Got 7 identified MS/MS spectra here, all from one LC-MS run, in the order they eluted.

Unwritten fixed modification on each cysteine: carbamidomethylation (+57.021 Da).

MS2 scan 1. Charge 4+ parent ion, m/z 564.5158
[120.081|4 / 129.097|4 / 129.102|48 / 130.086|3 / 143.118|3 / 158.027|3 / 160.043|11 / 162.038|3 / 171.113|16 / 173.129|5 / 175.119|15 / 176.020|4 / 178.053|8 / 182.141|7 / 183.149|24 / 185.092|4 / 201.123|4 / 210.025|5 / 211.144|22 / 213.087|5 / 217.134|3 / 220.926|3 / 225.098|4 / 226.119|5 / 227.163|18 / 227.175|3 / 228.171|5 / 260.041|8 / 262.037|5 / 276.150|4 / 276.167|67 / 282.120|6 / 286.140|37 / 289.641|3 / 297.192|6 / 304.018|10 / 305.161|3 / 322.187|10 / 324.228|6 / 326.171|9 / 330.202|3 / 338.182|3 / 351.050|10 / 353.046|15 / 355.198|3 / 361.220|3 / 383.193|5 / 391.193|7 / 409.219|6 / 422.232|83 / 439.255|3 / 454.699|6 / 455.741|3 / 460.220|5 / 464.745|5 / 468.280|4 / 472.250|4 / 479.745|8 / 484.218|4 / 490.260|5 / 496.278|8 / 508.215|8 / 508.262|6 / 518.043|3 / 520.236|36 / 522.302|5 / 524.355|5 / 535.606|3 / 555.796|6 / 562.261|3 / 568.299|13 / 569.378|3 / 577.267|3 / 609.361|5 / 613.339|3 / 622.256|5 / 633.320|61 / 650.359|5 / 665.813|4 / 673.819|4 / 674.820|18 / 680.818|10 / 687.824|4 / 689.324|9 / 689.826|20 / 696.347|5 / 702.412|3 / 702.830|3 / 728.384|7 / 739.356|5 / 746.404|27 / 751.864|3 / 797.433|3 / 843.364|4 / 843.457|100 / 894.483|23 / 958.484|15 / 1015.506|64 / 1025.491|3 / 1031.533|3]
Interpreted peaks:
y1 +R	175.119
y2 +F	322.187
y3 +S	409.219
y4 +I	522.302
y5 +Q	650.359
y6 +F	797.433
y7 +P	894.483
y8 +H	1031.533
y11^2 +CSL	696.347
b2 +HS	225.098
b3 +G	282.120
b5 +PE	508.215
b6 +N	622.256
y2-17	305.161
y12-17^2	751.864
imm F	120.081
Best candidate: HSGPENNQCSLHPFQISFR, probability 0.90
Modifications: only the fixed ones; Elemental formula: C97H143N31O30S; Calculated monoisotopic mass: 2254.0338 Da; Bond coverage: 13 of 18; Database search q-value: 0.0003; Species: Homo sapiens; Residues whose order the peaks leave open: H1-S2, P4-E5, N7-Q8, C9-L11
Another precursor seems to contribute: IGDPLLEDTR (2+, m/z 564.80): b2 171.113, y2 276.167, b3 286.140, b4 383.193, y3 391.193, b5 496.278, y4 520.236, b6 609.361, y5 633.320, y6 746.404, y7 843.457, y8 958.484, y9 1015.506

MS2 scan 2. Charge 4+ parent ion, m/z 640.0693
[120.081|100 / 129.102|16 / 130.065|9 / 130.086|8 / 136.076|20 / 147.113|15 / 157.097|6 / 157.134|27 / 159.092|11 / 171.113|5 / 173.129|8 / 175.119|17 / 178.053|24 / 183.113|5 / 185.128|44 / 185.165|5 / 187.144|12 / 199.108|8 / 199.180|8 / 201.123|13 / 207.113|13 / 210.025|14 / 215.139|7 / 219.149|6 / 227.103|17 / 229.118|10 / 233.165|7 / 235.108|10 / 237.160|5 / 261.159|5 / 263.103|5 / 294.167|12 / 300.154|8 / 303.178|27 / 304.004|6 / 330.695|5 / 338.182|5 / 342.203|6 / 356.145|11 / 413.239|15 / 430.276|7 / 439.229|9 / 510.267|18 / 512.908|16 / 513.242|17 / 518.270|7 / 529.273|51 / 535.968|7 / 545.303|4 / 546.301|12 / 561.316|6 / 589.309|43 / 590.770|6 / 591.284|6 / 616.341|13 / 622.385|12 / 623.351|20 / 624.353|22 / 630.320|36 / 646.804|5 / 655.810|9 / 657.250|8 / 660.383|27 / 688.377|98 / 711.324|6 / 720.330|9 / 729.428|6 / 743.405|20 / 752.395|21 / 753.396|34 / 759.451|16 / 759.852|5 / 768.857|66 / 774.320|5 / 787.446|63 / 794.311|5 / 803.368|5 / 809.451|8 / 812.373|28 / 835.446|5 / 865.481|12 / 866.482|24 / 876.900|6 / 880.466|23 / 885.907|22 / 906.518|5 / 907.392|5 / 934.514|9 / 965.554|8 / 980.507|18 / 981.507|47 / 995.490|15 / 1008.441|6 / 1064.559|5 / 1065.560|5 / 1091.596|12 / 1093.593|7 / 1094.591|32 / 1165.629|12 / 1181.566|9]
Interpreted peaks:
y1 +R	175.119
y2 +Q	303.178
y4 +PE	529.273
y5 +T	630.320
y6 +L	743.405
y7 +H	880.466
y8 +D	995.490
y9 +W	1181.566
y9^2	591.284
y10^2 +E	655.810
y11^2 +E	720.330
y12^2 +P	768.857
y12^3	512.908
y13^2 +S	812.373
y14^2 +F	885.907
b4	518.270
b5 +A	589.309
b6 +V	688.377
b7 +V	787.446
b8 +F	934.514
y10-18^2	646.804
y11-18^2	711.324
y12-18^2	759.852
y13-18^2	803.368
y14-18^2	876.900
a5	561.316
a6	660.383
a7	759.451
a8	906.518
int(VA)	171.113
int(LT-28)	187.144
int(TP)	199.108
int(FS-28)	207.113
int(LT)	215.139
int(PE)	227.103
int(FS)	235.108
int(PEE)	356.145
int(PEEWD)	657.250
int(PEEWDH)	794.311
imm F	120.081
imm W	159.092
y12^3 M+1	513.242
Best candidate: FRDVAVVFSPEEWDHLTPEQR, probability 0.99
Modifications: none; Elemental formula: C116H169N31O35; Calculated monoisotopic mass: 2556.2397 Da; Bond coverage: 16 of 20; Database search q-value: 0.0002; Species: Homo sapiens; Residues whose order the peaks leave open: F1-V4, P18-E19
Another precursor seems to contribute: LALDIEIATYR (2+, m/z 639.36): b2 185.128, y2 338.182, b4 413.239, y3 439.229, y4 510.267, y5 623.351, y6 752.395, y7 865.481, y8 980.507, y9 1093.593

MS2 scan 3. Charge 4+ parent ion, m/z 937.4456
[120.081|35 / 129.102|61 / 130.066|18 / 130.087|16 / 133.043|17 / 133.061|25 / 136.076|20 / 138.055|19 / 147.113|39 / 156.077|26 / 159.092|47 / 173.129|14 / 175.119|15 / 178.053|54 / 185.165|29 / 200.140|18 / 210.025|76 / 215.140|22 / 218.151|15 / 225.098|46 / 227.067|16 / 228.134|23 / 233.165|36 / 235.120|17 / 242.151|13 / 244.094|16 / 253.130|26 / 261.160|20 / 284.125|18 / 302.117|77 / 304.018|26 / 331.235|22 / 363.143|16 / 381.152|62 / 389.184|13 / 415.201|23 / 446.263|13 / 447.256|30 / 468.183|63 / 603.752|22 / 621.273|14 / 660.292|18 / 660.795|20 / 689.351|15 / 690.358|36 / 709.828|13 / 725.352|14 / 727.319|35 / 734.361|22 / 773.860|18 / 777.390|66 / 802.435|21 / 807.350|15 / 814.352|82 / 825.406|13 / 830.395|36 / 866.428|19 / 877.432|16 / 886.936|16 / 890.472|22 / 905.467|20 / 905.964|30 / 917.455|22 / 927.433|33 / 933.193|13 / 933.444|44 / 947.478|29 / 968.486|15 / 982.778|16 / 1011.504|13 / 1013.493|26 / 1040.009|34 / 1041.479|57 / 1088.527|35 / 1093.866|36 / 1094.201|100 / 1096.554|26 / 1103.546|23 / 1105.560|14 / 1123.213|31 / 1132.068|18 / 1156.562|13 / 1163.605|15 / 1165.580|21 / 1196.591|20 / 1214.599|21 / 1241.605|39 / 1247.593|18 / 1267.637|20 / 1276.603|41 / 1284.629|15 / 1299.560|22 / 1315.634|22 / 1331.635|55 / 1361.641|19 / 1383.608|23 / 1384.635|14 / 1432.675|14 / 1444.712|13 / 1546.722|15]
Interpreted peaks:
y1 +K	147.113
y2 +A	218.151
y3 +L	331.235
y4 +D	446.263
y6 +NE	689.351
y7 +L	802.435
y8 +D	917.455
y9 +W	1103.546
y11 +GS	1247.593
y12 +N	1361.641
y13 +A	1432.675
y21^2	1214.599
y29^3	1093.866
b2 +DQ	244.094
b3 +H	381.152
b4 +S	468.183
b11^2	603.752
b12^2 +L	660.292
b13^2 +V	709.828
b14 +Q	1546.722
b14^2	773.860
b15^2 +L	830.395
b16^2 +I	886.936
b17^2 +Y	968.486
b19^3 +HQ	734.361
y1-18	129.102
y1-17	130.087
y2-18	200.140
y20-17^2	1156.562
b2-17	227.067
b3-18	363.143
b22-18^2	1241.605
p-17^4	933.193
int(SPGF)	389.184
int(WDL)	415.201
imm F	120.081
imm Y	136.076
imm W	159.092
b12^2 M+1	660.795
p-17^4 M+1	933.444
y29^3 M+1	1094.201
Best candidate: DQHSPGFGENHLVQLIYHQNANGSWDLNEDLAK, probability 0.99
Modifications: none; Elemental formula: C164H240N48O54; Calculated monoisotopic mass: 3745.7509 Da; Bond coverage: 22 of 32; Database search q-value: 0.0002; Species: Homo sapiens; Residues whose order the peaks leave open: D1-Q2, P5-H11, H18-Q19, G23-S24, N28-E29

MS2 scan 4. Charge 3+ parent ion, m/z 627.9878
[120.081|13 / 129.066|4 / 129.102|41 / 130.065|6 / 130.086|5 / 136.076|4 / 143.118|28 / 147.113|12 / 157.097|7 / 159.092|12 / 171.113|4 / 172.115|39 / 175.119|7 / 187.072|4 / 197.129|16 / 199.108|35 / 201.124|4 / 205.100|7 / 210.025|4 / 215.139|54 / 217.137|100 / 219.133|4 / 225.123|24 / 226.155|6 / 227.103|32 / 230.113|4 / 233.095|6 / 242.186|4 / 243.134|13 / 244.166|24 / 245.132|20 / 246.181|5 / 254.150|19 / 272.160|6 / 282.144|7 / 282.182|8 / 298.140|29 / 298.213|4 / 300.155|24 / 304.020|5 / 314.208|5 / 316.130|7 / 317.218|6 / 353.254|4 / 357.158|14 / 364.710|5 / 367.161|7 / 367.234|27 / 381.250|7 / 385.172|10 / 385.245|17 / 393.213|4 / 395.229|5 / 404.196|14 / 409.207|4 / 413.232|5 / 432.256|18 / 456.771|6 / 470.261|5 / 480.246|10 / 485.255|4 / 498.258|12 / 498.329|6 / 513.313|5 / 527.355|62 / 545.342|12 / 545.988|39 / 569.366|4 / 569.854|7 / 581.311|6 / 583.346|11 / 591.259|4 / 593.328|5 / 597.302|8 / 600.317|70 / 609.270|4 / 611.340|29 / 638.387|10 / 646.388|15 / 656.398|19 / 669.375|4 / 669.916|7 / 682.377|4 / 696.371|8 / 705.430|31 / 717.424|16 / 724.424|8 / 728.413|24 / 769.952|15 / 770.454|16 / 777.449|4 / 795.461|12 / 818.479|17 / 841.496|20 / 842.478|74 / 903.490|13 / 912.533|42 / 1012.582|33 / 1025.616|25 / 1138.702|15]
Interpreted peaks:
y1 +R	175.119
y4 +SVA	432.256
y5 +L	545.342
y6 +T	646.388
y7 +A	717.424
y9 +GE	903.490
b2 +TM	233.095
b5 +TQF	609.270
b3-18	316.130
b5-18	591.259
a2	205.100
imm F	120.081
Best candidate: TMTQFLEQGEATLSVAR, probability 0.90
Modifications: none; Elemental formula: C80H132N22O28S; Calculated monoisotopic mass: 1880.9302 Da; Bond coverage: 8 of 16; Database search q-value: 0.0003; Residues whose order the peaks leave open: T1-M2, T3-F5, L6-Q8, G9-E10, S14-A16
Another precursor seems to contribute: MLPEASLLIAIKPVCPK (3+, m/z 627.37): y1 147.113, y2 244.166, b2 245.132, y3 404.196, y5 600.317, y6 728.413, y7 841.496, y8 912.533, y9 1025.616, y10 1138.702

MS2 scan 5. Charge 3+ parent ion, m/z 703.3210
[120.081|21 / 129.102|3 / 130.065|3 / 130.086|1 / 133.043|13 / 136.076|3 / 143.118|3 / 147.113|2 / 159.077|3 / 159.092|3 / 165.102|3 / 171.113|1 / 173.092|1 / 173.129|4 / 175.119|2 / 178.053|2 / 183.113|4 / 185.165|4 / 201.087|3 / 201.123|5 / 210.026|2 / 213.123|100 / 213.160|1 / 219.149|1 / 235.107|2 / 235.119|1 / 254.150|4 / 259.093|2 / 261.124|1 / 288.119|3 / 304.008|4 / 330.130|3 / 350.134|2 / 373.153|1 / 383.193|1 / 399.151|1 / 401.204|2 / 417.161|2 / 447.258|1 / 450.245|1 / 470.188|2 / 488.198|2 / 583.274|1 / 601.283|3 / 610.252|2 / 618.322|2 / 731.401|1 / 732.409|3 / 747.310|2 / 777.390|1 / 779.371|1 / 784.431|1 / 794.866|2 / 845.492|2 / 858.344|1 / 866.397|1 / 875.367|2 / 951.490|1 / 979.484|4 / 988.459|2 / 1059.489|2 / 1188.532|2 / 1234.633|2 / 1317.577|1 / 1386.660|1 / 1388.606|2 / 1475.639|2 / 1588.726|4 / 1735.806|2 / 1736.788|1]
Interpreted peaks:
y2 +PP	213.123
y3 +C	373.153
b2 +IS	201.123
b4 +AE	401.204
b6 +EA	601.283
b9 +LQH	979.484
b12 +PYF	1386.660
b14 +SD	1588.726
b14^2	794.866
b15 +F	1735.806
b2-18	183.113
b3-18	254.150
b4-18	383.193
b6-18	583.274
a2	173.129
a9	951.490
int(SA)	159.077
int(AE-28)	173.092
int(AE)	201.087
int(FS)	235.107
int(HP)	235.119
int(EE)	259.093
int(PY)	261.124
int(SAE)	288.119
int(AEE)	330.130
int(FSD)	350.134
int(SAEE)	417.161
int(ALQH)	450.245
int(PYFSD)	610.252
imm F	120.081
imm C(cam)	133.043
imm Y	136.076
Best candidate: ISAEEALQHPYFSDFCPP, probability 0.90
Modifications: only the fixed ones; Elemental formula: C96H134N22O30S; Calculated monoisotopic mass: 2106.9357 Da; Bond coverage: 8 of 17; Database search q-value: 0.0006; Species: Homo sapiens; Residues whose order the peaks leave open: I1-S2, A3-E4, E5-A6, L7-H9, P10-F12, S13-D14

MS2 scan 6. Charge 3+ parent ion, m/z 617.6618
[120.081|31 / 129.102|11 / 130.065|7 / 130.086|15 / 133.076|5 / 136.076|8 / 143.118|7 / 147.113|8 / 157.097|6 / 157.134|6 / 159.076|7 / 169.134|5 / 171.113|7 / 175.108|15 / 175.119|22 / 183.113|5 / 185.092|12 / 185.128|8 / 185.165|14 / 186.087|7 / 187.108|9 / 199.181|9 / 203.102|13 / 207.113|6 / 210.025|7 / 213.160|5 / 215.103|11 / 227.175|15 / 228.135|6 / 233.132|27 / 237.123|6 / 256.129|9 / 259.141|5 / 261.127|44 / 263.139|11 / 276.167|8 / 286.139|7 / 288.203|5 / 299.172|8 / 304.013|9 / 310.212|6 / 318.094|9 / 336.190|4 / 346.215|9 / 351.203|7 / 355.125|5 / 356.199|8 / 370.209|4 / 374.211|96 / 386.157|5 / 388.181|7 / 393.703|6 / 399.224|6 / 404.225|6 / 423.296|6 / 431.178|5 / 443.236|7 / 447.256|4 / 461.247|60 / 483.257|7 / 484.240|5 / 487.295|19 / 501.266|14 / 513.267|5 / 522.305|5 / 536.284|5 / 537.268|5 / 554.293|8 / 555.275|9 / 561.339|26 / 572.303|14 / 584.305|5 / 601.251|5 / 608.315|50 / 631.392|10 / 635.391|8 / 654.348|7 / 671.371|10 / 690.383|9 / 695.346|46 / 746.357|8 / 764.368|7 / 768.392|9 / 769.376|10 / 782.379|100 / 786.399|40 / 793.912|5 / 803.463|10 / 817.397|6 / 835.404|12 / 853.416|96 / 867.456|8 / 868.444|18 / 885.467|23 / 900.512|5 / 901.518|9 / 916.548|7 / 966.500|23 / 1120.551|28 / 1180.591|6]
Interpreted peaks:
y1 +R	175.119
y2 +T	276.167
y3 +Q	404.225
y4 +G	461.247
y5 +F	608.315
y6 +S	695.346
y7 +S	782.379
y8 +A	853.416
y9 +I	966.500
y11 +DV	1180.591
b2 +TT	203.102
b4 +AN	388.181
b5 +L	501.266
b6 +A	572.303
b7 +V	671.371
b8 +D	786.399
b9 +V	885.467
y2-17	259.141
y4-18	443.236
y7-18	764.368
y8-18	835.404
b2-18	185.092
b3-18	256.129
b5-18	483.257
b5-17	484.240
b6-18	554.293
b6-17	555.275
b7-17	654.348
b8-18	768.392
b8-17	769.376
b9-18	867.456
b9-17	868.444
a2	175.108
int(AV-28)	143.118
int(LA-28)	157.134
int(AS)	159.076
int(AV)	171.113
int(LA)	185.128
int(VI-28)	185.165
int(AN)	186.087
int(VD-28)	187.108
int(VI)	213.160
int(VD)	215.103
int(NL)	228.135
int(AVD)	286.139
int(ANL)	299.172
int(ANLA)	370.209
int(LAVD)	399.224
imm F	120.081
Best candidate: TTANLAVDVIASSFGQTR, probability 0.99
Modifications: none; Elemental formula: C79H131N23O28; Calculated monoisotopic mass: 1849.9534 Da; Bond coverage: 15 of 17; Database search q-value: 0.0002; Species: Homo sapiens; Residues whose order the peaks leave open: A3-N4

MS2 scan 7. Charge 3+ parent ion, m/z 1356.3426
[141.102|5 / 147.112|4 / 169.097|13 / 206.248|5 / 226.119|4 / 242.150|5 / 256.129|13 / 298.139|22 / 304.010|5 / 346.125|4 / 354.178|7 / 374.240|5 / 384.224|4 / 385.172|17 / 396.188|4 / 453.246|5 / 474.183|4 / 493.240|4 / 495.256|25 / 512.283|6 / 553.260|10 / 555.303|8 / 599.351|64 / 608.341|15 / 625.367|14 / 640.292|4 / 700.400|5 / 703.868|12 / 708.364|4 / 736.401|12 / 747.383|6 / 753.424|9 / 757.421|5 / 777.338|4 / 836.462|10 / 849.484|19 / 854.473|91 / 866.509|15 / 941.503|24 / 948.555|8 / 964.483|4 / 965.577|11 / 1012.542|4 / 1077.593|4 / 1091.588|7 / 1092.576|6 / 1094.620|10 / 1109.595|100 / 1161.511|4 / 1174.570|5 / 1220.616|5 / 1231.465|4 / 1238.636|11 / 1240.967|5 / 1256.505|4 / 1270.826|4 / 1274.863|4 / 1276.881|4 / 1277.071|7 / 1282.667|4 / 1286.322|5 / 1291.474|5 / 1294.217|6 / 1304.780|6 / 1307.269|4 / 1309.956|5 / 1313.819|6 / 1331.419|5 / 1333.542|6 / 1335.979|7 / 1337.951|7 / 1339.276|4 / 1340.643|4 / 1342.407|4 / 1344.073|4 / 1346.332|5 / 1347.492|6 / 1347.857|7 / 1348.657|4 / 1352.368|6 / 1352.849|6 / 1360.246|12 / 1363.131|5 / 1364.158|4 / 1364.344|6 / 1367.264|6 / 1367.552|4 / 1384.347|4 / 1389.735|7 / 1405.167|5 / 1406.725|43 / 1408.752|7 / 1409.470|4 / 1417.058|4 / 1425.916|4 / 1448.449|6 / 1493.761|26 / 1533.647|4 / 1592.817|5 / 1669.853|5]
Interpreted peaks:
y1 +K	147.112
y3 +QV	374.240
y5 +PQ	599.351
y6 +T	700.400
y7 +G	757.421
y8 +P	854.473
y9 +S	941.503
y10 +A	1012.542
y11 +P	1109.595
y11^2	555.303
y12 +E	1238.636
y14 +PA	1406.725
y14^2	703.868
y15 +S	1493.761
y15^2	747.383
y16 +V	1592.817
b2 +QI	242.150
b5 +GNV	512.283
b6 +L	625.367
b7 +Q	753.424
b8 +I	866.509
b9 +V	965.577
b10 +E	1094.620
b15	1669.853
y8-18	836.462
y11-18	1091.588
y11-17	1092.576
y12-18	1220.616
b4-17	396.188
b5-17	495.256
b6-17	608.341
b7-17	736.401
b8-17	849.484
b9-17	948.555
b10-17	1077.593
int(PA-28)	141.102
int(PA)	169.097
int(PQ)	226.119
int(SPA)	256.129
int(PAE)	298.139
int(SEE)	346.125
int(PQQ)	354.178
int(IGNV)	384.224
int(SPAE)	385.172
int(PQQV)	453.246
int(QSEE)	474.183
int(PAEPAS)	553.260
Best candidate: QIGNVLQIVESCSQLQGFQSEEVSPAEPASPGTPQQVK, probability 0.99
Modifications: only the fixed ones; Elemental formula: C174H280N48O62S; Calculated monoisotopic mass: 4065.9953 Da; Bond coverage: 21 of 37; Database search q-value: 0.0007; Species: Homo sapiens; Residues whose order the peaks leave open: Q1-I2, G3-V5, S11-L15, Q16-E22, P25-A26, P34-Q35, Q36-V37

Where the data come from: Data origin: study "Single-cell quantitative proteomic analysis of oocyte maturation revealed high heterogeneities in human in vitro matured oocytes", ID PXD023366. Taxonomy: Homo sapiens. Sample details: material: oocyte (single cell); time: germinal vesicle stage; treatment: none (immature). The peptides result from digestion with trypsin. The mass spectrometer used was Q Exactive HF, with HCD as the fragmentation method.